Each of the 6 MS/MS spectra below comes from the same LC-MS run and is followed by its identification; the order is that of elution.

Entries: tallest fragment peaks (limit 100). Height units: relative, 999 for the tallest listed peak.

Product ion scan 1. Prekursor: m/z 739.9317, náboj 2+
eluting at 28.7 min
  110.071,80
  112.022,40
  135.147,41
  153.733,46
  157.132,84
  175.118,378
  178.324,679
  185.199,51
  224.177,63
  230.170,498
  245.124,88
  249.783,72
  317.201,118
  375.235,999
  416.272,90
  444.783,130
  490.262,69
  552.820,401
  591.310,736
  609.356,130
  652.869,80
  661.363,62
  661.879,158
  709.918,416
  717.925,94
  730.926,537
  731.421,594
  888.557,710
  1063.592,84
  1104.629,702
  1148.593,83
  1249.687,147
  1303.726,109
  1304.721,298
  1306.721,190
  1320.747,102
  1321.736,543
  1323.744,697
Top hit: [TMT6plex]-SVK[TMT6plex]DTDLSR
Probability: 99%
Other candidates: none
Annotated peaks:
m/z 175.118: y1
m/z 375.235: y3
m/z 490.262: y4
m/z 591.310: y5
m/z 1063.592: y7
m/z 317.201: b1
m/z 416.272: b2
m/z 888.557: b4
m/z 444.783: b4^2+
m/z 1104.629: b6
m/z 552.820: b6^2+
m/z 609.356: b7^2+
m/z 652.869: b8^2+
m/z 245.124: y2-NH3
m/z 730.926: prec-H2O^2+
m/z 731.421: prec-NH3^2+
m/z 230.170: cleaved tag

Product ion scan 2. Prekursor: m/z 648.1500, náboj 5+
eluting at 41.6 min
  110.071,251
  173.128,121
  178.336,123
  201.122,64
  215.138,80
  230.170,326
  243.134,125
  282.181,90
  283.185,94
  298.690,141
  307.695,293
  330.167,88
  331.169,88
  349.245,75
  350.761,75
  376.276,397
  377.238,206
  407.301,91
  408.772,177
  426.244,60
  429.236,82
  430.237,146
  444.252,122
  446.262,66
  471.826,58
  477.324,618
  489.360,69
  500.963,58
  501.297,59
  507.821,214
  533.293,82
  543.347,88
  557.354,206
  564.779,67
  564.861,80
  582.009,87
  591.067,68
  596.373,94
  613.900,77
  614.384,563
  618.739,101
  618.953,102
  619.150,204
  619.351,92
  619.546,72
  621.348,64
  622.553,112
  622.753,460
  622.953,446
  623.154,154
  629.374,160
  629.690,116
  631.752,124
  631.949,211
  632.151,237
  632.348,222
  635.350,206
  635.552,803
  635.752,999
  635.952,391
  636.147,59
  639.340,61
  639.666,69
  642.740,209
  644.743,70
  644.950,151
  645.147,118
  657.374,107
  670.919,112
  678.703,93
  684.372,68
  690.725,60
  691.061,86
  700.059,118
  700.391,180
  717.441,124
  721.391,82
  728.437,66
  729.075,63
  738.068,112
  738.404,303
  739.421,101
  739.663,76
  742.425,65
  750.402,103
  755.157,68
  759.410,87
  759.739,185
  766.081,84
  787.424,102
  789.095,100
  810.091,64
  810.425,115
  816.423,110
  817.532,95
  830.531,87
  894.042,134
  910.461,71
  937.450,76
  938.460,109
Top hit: [TMT6plex]-K[TMT6plex]LLEGEESRLESGM[Oxidation]QNM[Oxidation]SIHTK[TMT6plex]
Probability: 99%
Other candidates: none
Annotated peaks:
m/z 376.276: y1
m/z 477.324: y2
m/z 614.384: y3
m/z 307.695: y3^2+
m/z 350.761: b2^2+
m/z 407.301: b3^2+
m/z 471.826: b4^2+
m/z 564.861: b6^2+
m/z 629.374: b7^2+
m/z 500.963: b9^3+
m/z 629.690: b13^3+
m/z 678.703: b14^3+
m/z 721.391: b15^3+
m/z 759.410: b16^3+
m/z 596.373: y3-H2O
m/z 298.690: y3-H2O^2+
m/z 938.460: y14-NH3^2+
m/z 742.425: b9-NH3^2+
m/z 635.350: prec-CH4SO^5+
m/z 644.743: prec-NH3^5+
m/z 330.167: internal LES
m/z 110.071: imm(H)
m/z 230.170: cleaved tag
m/z 501.297: b9^3+ isotope
m/z 644.950: prec-NH3^5+ isotope
m/z 645.147: prec-NH3^5+ 2nd isotope
m/z 759.739: b16^3+ isotope

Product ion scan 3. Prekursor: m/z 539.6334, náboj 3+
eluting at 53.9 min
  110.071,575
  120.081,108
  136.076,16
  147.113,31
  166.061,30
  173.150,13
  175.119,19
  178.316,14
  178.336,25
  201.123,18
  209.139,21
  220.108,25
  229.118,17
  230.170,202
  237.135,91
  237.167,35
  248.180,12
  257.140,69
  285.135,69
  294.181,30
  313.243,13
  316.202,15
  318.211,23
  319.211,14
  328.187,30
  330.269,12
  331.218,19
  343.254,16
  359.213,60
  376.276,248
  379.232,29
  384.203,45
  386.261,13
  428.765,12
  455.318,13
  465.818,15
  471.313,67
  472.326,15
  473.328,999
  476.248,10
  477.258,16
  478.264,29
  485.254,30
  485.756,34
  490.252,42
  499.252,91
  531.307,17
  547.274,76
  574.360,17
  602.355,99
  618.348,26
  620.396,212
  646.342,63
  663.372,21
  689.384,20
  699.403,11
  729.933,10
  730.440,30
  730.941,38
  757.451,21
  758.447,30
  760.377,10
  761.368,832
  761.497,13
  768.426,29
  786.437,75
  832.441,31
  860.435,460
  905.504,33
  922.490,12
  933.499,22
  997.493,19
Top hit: [TMT6plex]-EMGVDVHFPK[TMT6plex]
Probability: 99%
Other candidates: none
Annotated peaks:
m/z 376.276: y1
m/z 473.328: y2
m/z 237.167: y2^2+
m/z 620.396: y3
m/z 757.451: y4
m/z 379.232: y4^2+
m/z 428.765: y5^2+
m/z 359.213: b1
m/z 490.252: b2
m/z 547.274: b3
m/z 646.342: b4
m/z 761.368: b5
m/z 860.435: b6
m/z 997.493: b7
m/z 499.252: b7^2+
m/z 455.318: y2-H2O
m/z 331.218: a1
m/z 618.348: a4
m/z 832.441: a6
m/z 209.139: internal VH-CO
m/z 237.135: internal VH
m/z 257.140: internal HF-CO
m/z 285.135: internal HF
m/z 384.203: internal VHF
m/z 110.071: imm(H)
m/z 120.081: imm(F)
m/z 230.170: cleaved tag

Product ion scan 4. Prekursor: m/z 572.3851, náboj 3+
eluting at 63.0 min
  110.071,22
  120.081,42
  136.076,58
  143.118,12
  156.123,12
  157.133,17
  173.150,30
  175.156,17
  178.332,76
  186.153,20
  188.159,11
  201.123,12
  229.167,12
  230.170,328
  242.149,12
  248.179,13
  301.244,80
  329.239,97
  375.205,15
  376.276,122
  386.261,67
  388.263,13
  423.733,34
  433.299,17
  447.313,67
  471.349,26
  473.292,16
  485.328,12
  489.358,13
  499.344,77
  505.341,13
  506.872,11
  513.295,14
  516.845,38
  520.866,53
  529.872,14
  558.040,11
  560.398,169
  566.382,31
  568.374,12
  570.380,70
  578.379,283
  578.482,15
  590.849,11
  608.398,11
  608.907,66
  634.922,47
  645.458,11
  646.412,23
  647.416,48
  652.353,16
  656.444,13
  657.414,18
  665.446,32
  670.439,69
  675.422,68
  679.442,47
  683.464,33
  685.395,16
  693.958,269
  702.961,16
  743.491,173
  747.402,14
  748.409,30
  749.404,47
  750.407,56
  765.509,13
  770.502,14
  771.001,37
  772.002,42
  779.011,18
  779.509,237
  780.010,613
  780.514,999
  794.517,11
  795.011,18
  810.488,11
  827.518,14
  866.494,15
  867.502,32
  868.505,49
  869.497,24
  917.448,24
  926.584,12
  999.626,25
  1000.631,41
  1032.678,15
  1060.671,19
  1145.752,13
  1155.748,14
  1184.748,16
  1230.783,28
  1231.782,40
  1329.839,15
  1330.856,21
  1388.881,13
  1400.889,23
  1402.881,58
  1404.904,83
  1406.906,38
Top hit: [TMT6plex]-VGLALK[TMT6plex]DLAK[TMT6plex]
Probability: 99%
Other candidates: none
Annotated peaks:
m/z 376.276: y1
m/z 447.313: y2
m/z 560.398: y3
m/z 675.422: y4
m/z 1032.678: y5
m/z 516.845: y5^2+
m/z 608.907: y7^2+
m/z 665.446: y8^2+
m/z 693.958: y9^2+
m/z 329.239: b1
m/z 386.261: b2
m/z 499.344: b3
m/z 570.380: b4
m/z 683.464: b5
m/z 520.866: b6^2+
m/z 1155.748: b7
m/z 578.379: b7^2+
m/z 634.922: b8^2+
m/z 670.439: b9^2+
m/z 657.414: y4-H2O
m/z 656.444: y8-H2O^2+
m/z 301.244: a1
m/z 471.349: a3
m/z 566.382: prec-H2O^3+
m/z 242.149: internal GLA
m/z 230.170: cleaved tag

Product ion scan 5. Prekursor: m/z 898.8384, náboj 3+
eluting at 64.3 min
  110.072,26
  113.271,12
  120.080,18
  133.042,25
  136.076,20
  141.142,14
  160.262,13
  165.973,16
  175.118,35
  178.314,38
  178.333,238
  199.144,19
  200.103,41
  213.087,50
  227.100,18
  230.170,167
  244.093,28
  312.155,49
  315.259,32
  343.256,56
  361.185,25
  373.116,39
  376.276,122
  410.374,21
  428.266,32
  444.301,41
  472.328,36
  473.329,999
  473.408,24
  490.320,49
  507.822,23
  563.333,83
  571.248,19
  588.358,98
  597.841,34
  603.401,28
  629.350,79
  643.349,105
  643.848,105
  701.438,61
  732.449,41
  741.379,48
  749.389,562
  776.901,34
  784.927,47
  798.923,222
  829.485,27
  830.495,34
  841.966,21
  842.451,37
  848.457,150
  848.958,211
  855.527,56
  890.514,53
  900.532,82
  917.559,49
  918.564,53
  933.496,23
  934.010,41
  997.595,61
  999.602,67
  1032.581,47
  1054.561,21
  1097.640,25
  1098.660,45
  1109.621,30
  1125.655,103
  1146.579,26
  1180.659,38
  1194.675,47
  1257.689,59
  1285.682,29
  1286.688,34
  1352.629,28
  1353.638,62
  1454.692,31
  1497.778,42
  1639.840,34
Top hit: [TMT6plex]-RVQIEAAQC[Carbamidomethyl]PDVVVAQIDPK[TMT6plex]
Probability: 99%
Other candidates: none
Annotated peaks:
m/z 376.276: y1
m/z 473.329: y2
m/z 588.358: y3
m/z 701.438: y4
m/z 900.532: y6
m/z 999.602: y7
m/z 1098.660: y8
m/z 855.527: b5
m/z 428.266: b5^2+
m/z 997.595: b7
m/z 1125.655: b8
m/z 563.333: b8^2+
m/z 1285.682: b9
m/z 643.349: b9^2+
m/z 1497.778: b11
m/z 749.389: b11^2+
m/z 798.923: b12^2+
m/z 848.457: b13^2+
m/z 933.496: b15^2+
m/z 1257.689: a9
m/z 199.144: internal VV
m/z 200.103: internal AQ
m/z 213.087: internal PD
m/z 312.155: internal PDV
m/z 373.116: internal C[Carbamidomethyl]PD
m/z 133.042: imm(C(cam))
m/z 230.170: cleaved tag
m/z 643.848: b9^2+ isotope
m/z 848.958: b13^2+ isotope
m/z 1286.688: b9 isotope

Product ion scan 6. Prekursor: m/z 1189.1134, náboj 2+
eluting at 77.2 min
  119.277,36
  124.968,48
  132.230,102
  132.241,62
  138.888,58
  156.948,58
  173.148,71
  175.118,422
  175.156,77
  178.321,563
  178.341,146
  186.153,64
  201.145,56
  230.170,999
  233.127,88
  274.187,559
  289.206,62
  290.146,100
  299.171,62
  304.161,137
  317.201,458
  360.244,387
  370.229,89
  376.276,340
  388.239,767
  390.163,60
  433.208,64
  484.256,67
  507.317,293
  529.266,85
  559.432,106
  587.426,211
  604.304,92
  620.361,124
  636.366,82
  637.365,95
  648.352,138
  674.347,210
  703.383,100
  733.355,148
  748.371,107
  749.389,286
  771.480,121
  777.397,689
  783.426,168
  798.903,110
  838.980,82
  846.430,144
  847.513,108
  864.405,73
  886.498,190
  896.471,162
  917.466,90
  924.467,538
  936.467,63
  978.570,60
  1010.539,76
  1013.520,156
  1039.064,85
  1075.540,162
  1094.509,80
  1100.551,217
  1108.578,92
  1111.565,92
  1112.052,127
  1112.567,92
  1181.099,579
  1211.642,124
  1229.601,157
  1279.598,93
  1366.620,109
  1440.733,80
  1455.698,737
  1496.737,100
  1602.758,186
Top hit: [TMT6plex]-K[TMT6plex]MEMEMEQVFEMK[TMT6plex]
Probability: 90%
Other candidates: none
Annotated peaks:
m/z 376.276: y1
m/z 507.317: y2
m/z 636.366: y3
m/z 783.426: y4
m/z 587.426: b1
m/z 847.513: b3
m/z 748.371: b8^2+
m/z 559.432: a1
m/z 230.170: cleaved tag

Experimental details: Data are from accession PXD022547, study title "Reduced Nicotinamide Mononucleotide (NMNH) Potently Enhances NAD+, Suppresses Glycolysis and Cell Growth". Sample: Homo sapiens. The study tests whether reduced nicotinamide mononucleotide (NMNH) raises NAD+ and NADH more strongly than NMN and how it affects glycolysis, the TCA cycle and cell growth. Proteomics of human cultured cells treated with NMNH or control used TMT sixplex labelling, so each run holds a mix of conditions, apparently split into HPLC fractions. The sample: material: cultured cells. Digest: trypsin. Fragmentation by HCD; spectra measured on Orbitrap Fusion Lumos.